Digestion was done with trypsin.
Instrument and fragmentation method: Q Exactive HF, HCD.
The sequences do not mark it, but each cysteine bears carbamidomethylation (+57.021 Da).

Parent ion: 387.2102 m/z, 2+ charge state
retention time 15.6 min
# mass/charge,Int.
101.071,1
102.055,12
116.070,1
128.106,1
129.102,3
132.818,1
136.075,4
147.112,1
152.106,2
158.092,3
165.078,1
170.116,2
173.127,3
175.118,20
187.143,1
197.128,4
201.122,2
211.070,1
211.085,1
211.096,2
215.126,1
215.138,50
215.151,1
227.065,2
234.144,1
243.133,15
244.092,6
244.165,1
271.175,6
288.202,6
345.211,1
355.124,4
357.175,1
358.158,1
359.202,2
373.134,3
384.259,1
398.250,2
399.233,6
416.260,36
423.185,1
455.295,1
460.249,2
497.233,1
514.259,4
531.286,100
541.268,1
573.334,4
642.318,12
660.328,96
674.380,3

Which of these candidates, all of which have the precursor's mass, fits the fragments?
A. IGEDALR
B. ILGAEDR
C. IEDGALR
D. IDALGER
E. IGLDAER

(C)
Matched b and y ions per candidate: 3 for A, 2 for B, 7 for C, 2 for D and 2 for E.

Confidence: 99%
Ion assignments: 102.055 (immonium E) | 158.092 (y1-NH3+) | 175.118 (y1+) | 215.138 (a2+) | 243.133 (b2+) | 244.092 (internal DGA) | 271.175 (y2-NH3+) | 288.202 (y2+) | 357.175 (internal DGAL) | 358.158 (b3+) | 373.134 (internal EDGA) | 398.250 (y4-H2O+) | 399.233 (y4-NH3+) | 416.260 (y4+) | 514.259 (y5-NH3+) | 531.286 (y5+) | 642.318 (y6-H2O+) | 660.328 (y6+)